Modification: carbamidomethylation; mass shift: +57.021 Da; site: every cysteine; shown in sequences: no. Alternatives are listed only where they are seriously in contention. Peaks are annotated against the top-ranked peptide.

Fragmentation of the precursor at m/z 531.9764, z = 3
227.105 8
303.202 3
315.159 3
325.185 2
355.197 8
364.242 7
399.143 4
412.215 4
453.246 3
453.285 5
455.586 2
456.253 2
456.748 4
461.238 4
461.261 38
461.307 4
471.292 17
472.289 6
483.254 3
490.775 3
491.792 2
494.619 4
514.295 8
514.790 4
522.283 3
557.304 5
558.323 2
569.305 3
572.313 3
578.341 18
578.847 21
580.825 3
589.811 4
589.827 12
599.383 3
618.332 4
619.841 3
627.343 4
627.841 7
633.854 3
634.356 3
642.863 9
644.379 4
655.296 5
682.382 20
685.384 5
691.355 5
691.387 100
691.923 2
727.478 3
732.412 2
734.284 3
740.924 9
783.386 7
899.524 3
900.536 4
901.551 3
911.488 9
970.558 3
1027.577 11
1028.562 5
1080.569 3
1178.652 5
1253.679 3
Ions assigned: 303.20: y_3; 471.29: y_5; 599.38: y_6; 727.48: y_7; 364.24: y_7^2; 899.52: y_9; 970.56: y_10; 1027.58: y_11; 514.30: y_11^2; 578.34: y_12^2; 642.86: y_13^2; 691.39: y_14^2; 461.26: y_14^3; 740.92: y_15^2; 633.85: y_13-18^2; 634.36: y_13-17^2; 682.38: y_14-18^2; 732.41: y_15-17^2; 325.19: internal PAVG; 355.20: internal PEK; 412.22: internal PEKG; 483.25: internal PEKGA; 578.85: y_12^2+i
First choice: IVPEKGAGDKKPAVGK
Match probability: 0.99
PTMs: none; Calculated monoisotopic mass: 1592.9250 Da; Error: -11.0 ppm; Share of listed intensity explained: 63%; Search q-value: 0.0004; Measured neutral mass: 1592.907 Da; Order not shown by the fragments: G8-D9, P12-A13, V14-K16

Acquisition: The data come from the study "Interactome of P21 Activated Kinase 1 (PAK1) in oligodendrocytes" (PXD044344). Organism of origin: Rattus norvegicus. Proteolysis: trypsin. Instrument for these spectra: timsTOF Pro.